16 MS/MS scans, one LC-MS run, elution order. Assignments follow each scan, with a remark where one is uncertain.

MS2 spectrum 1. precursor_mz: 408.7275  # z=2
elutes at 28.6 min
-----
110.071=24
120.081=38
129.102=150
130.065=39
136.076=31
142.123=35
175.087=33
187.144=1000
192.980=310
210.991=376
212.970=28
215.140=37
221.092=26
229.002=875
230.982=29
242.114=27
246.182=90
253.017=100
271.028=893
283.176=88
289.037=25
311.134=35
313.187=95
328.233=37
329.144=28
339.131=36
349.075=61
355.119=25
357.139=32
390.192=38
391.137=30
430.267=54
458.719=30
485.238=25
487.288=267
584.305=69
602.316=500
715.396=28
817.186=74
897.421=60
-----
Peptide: TIDGPSKV (fairly confident, 95%)
Identified fragments: 187.144 a2, 602.316 y6, 487.288 y5, 313.187 internal PSK, 246.182 y2, 584.305 y6-H2O, 430.267 y4, 215.140 b2, 357.139 internal DGPS, 715.396 y7, 242.114 internal GPS

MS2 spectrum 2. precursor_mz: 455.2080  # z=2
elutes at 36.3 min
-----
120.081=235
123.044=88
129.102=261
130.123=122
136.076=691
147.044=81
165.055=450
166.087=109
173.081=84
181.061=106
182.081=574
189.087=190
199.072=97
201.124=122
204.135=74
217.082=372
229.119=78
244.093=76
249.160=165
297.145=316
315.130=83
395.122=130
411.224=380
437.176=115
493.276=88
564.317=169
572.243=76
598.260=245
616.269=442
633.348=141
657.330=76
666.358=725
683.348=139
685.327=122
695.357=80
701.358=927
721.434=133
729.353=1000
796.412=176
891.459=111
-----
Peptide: unassigned

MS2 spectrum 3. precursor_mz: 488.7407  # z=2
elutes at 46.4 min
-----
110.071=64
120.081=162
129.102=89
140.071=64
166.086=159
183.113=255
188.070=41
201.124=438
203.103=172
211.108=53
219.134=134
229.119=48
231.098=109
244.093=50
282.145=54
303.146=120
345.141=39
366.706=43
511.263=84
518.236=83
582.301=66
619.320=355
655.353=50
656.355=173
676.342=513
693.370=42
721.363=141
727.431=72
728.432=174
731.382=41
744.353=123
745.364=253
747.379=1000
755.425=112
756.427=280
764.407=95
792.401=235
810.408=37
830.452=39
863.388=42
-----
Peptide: DEHFSTKL (doubtful, 30%)
Identified fragments: 120.081 immonium F, 110.071 immonium H, 366.706 y6²⁺
Further peaks fit a co-eluting peptide: EVAGPREAF (2+), giving 166.086 y1, 229.119 b2, 619.320 y5, 676.342 y6, 747.379 y7, 810.408 b8

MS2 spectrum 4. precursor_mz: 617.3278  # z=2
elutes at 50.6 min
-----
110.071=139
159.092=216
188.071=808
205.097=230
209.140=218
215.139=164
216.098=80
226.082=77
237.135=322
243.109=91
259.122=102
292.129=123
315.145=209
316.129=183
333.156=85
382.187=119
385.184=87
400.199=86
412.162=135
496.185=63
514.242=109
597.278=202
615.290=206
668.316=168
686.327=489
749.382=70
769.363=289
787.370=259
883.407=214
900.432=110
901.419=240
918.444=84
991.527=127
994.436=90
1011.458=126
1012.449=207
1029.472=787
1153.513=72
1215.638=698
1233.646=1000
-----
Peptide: EINKKISESW (fairly confident, 85%)
Identified fragments: 1233.646 p, 205.097 y1, 159.092 immonium W, 215.139 a2, 991.527 y8, 292.129 y2, 749.382 y6
Further peaks fit a co-eluting peptide: HVYNTATNQW (2+), giving 237.135 b2, 333.156 y2, 400.199 b3, 514.242 b4, 615.290 b5, 686.327 b6, 787.370 b7, 901.419 b8, 1029.472 b9

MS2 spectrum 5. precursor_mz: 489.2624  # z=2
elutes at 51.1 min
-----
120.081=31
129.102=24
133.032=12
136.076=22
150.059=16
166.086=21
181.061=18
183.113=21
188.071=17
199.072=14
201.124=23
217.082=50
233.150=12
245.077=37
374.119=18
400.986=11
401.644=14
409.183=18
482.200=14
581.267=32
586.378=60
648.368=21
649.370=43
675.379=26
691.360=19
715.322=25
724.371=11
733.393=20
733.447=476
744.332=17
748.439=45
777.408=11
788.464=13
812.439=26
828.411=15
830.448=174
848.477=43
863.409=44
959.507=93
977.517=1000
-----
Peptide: EDARRIAF (doubtful, 30%)
Identified fragments: 977.517 p, 733.447 y6, 217.082 a2, 848.477 y7, 245.077 b2, 120.081 immonium F, 812.439 b7, 166.086 y1, 724.371 b6-NH3

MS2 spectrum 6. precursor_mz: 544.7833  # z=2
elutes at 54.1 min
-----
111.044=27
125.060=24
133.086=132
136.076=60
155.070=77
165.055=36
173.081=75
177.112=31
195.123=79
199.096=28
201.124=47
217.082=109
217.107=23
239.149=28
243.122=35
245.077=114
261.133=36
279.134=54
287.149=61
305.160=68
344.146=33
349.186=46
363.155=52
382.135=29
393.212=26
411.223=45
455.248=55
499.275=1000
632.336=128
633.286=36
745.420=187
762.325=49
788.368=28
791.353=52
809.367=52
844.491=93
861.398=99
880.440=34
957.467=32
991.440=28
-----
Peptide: DEVITRNEL (fairly confident, 90%)
Identified fragments: 745.420 y6, 632.336 y5, 245.077 b2, 217.082 a2, 844.491 y7, 344.146 b3, 957.467 b8

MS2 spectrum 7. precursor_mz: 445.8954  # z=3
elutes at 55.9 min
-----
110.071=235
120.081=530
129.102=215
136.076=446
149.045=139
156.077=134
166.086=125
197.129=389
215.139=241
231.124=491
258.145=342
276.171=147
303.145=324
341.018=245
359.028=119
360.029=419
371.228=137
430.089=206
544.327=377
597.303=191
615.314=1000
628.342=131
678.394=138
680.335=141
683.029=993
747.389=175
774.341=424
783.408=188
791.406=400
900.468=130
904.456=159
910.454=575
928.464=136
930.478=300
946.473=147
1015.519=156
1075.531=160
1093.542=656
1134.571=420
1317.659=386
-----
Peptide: ELYDRDLKHF (fairly confident, 95%)
Identified fragments: 1093.542 y8, 120.081 immonium F, 136.076 immonium Y, 774.341 b6-H2O, 544.327 y4, 303.145 y2, 930.478 y7, 215.139 a2, 110.071 immonium H, 1075.531 y8-H2O, 1015.519 b8-H2O, 166.086 y1

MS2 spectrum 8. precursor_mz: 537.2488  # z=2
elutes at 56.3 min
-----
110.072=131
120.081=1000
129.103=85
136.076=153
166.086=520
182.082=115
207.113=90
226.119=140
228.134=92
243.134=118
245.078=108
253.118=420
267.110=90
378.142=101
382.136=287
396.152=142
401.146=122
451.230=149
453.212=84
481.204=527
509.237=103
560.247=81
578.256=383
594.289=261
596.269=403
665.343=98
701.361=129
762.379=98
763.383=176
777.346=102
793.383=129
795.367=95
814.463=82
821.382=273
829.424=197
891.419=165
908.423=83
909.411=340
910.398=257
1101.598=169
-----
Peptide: EEHLSPQSF (fairly confident, 95%)
Identified fragments: 120.081 immonium F, 166.086 y1, 253.118 y2, 596.269 b5, 578.256 b5-H2O, 821.382 b7, 396.152 b3, 226.119 internal PQ, 110.072 immonium H, 793.383 a7, 509.237 b4, 378.142 b3-H2O, 267.110 internal EH
Further peaks fit a co-eluting peptide: DEHVISNNF (2+), giving 245.078 b2, 382.136 b3, 481.204 b4, 594.289 b5, 795.367 b7, 909.411 b8

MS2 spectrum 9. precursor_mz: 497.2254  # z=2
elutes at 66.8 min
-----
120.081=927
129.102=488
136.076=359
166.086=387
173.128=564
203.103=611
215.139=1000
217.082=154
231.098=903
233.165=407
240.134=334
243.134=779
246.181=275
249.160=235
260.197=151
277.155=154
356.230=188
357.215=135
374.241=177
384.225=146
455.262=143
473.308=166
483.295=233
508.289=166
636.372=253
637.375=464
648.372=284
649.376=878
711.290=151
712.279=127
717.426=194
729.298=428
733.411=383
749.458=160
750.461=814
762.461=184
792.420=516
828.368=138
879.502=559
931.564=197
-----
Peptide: NEHFSNVF (doubtful, 35%) / GSNGHEFVF (doubtful, 10%)
The evidence is split between these peptides.
Identified fragments (best match): 120.081 immonium F, 729.298 b6, 166.086 y1, 711.290 b6-H2O, 828.368 b7, 712.279 b6-NH3

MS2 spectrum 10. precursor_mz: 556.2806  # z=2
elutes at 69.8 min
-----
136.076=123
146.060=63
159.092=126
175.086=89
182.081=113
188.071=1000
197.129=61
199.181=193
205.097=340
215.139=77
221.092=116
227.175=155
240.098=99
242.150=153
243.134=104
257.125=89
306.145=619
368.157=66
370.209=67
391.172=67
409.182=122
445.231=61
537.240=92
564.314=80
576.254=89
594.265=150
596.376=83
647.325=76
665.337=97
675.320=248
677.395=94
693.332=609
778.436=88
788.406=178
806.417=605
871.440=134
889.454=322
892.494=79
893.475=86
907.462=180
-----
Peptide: EAAHQGVITW (confident, 99%)
Identified fragments: 306.145 y2, 693.332 b7, 806.417 b8, 205.097 y1, 889.454 b9-H2O, 675.320 b7-H2O, 907.462 b9, 788.406 b8-H2O, 594.265 b6, 159.092 immonium W, 409.182 b4, 665.337 a7, 537.240 b5, 576.254 b6-H2O, 215.139 internal IT, 391.172 b4-H2O, 445.231 b9-H2O²⁺, 197.129 internal IT-H2O

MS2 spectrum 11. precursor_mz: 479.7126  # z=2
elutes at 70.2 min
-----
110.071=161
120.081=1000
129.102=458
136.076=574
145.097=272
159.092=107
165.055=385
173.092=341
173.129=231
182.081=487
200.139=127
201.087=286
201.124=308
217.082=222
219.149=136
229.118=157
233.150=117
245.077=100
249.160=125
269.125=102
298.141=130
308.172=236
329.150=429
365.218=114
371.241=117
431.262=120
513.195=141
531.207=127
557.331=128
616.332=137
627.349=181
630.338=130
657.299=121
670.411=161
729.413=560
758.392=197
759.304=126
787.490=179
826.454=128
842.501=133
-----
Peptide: DEGQTVFY (fairly confident, 90%)
Identified fragments: 120.081 immonium F, 136.076 immonium Y, 182.081 y1, 329.150 y2, 217.082 a2, 513.195 b5-H2O, 531.207 b5, 245.077 b2
Further peaks fit a co-eluting peptide: TASDKILIV (2+), giving 173.092 b2, 616.332 b6, 729.413 b7, 787.490 y7, 842.501 b8

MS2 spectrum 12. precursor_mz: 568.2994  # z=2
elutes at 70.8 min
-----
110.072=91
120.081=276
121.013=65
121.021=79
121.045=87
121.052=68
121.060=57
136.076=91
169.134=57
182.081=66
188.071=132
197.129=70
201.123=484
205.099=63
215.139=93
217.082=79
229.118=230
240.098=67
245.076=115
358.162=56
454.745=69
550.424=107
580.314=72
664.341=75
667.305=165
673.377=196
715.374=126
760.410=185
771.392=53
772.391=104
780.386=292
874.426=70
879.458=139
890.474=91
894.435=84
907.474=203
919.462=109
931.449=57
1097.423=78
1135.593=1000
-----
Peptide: DIFSPKRSW (fairly confident, 90%)
Identified fragments: 1135.593 p, 201.123 a2, 120.081 immonium F, 229.118 b2, 907.474 y7, 673.377 y5, 760.410 y6, 205.099 y1

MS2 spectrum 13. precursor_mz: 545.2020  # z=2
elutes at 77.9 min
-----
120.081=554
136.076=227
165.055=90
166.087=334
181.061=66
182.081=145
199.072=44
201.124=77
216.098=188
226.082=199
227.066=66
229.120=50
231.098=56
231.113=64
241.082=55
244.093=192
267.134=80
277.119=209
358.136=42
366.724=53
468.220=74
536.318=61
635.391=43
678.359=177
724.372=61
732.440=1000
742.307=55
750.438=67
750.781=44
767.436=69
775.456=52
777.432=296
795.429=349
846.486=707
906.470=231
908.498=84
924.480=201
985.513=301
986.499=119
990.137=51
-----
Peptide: unassigned
Some peaks fit a peptide that may have been co-isolated: NENPLRALY (2+), giving 182.081 y1, 244.093 b2, 358.136 b3, 635.391 y5, 724.372 b6, 732.440 y6, 846.486 y7, 908.498 b8

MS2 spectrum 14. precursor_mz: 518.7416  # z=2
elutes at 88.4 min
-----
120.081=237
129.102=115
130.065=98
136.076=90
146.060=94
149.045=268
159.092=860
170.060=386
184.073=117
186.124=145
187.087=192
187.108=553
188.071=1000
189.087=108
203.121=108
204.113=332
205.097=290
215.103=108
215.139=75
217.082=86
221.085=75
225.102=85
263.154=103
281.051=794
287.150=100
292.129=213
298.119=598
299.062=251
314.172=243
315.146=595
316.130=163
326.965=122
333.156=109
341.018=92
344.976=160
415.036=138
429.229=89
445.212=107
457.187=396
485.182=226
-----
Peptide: DVVMVNSSW (fairly confident, 90%)
Identified fragments: 159.092 immonium W, 187.108 a2, 205.097 y1, 314.172 b3, 292.129 y2, 187.087 y1-H2O, 215.103 b2, 445.212 b4

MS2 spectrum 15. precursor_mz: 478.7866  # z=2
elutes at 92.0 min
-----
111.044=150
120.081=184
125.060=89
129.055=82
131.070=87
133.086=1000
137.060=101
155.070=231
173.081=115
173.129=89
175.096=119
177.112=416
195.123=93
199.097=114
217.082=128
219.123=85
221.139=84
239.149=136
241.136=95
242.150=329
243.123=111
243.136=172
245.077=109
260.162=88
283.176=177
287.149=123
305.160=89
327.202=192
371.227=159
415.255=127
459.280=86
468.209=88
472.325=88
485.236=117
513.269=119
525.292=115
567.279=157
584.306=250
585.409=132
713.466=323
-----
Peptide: no peptide assigned

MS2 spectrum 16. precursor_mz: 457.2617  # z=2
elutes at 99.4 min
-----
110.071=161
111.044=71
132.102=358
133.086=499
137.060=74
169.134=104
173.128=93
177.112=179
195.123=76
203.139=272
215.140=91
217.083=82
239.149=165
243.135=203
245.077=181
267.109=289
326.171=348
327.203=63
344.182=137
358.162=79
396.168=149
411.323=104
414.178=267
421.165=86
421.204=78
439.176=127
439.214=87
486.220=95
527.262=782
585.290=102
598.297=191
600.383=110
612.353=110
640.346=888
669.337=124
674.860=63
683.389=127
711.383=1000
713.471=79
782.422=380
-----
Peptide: HEFLIAAL (fairly confident, 95%)
Identified fragments: 711.383 b6, 640.346 b5, 527.262 b4, 782.422 b7, 132.102 y1, 267.109 b2, 203.139 y2, 414.178 b3, 110.071 immonium H, 396.168 b3-H2O, 683.389 a6, 612.353 a5

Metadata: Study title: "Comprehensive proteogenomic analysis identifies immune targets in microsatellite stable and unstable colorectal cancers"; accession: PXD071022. Sampled organism(s): Homo sapiens. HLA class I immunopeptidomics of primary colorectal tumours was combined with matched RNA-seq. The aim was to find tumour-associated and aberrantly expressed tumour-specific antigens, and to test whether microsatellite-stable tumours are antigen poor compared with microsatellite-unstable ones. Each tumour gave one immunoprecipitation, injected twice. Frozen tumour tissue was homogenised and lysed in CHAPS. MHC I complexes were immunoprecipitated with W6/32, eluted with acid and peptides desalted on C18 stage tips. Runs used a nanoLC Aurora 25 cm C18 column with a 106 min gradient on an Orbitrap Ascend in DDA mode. Experimental condition: material: primary tumor tissue (large intestine); clinical group: colorectal adenocarcinoma; extract: HLA class I peptides (W6/32 immunoprecipitation). Note that the peptides were measured with no protease digestion. Tandem mass spectra were obtained on Orbitrap Ascend.